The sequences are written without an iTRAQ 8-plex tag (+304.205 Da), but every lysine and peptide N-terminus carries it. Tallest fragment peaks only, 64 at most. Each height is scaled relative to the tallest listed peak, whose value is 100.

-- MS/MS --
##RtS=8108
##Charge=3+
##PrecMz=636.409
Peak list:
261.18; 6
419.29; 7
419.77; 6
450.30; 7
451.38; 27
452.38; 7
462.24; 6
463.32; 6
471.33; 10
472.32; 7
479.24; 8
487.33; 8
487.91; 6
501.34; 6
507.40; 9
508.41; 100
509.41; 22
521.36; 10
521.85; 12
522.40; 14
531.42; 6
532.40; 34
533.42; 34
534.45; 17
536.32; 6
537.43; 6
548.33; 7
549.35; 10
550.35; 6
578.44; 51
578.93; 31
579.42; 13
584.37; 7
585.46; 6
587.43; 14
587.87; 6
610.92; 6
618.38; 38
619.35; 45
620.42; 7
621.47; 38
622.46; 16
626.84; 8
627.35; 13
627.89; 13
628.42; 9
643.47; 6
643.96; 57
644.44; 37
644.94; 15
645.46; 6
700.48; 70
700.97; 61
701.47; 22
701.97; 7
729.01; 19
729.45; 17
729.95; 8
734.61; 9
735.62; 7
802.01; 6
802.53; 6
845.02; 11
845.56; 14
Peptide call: LINSQISLLIGK - 99%
PTMs: only the fixed ones | Formula: C73[13C]14H155N21[15N]2O23 | Theoretical neutral mass: 1906.2077 Da | From protein: Phosphatidylinositol 4,5-bisphosphate 3-kinase catalytic subunit delta isoform (Pik3cd, O35904) | Stretches of unproven order: L1-I2, N3-I6, S7-L8
Peak assignments: y1 (451.38), y1 isotope (452.38), b6 2+ (487.33), y2 (508.41), y2 isotope (509.41), b7-H2O 2+ (521.85), b2 (531.42), b8-H2O 2+ (578.44), b8 2+ (587.43), y3 (621.47), y3 isotope (622.46), b9 2+ (643.96), b10 2+ (700.48), b11 2+ (729.01), y4 (734.61)

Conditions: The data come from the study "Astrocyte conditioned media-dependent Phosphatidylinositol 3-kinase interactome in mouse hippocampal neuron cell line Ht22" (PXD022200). Species of origin: Mus musculus. The sample: strain: Ht22; material: cells; extract: PI3K p85 immunoprecipitate; mixed channels: astrocyte conditioned media x3, cell-free media x3, blocking-peptide negative control. Peptides were generated by digestion with trypsin. Fragmentation: CID; instrument: Orbitrap Fusion. Expect fragment mass errors of up to 0.5 m/z.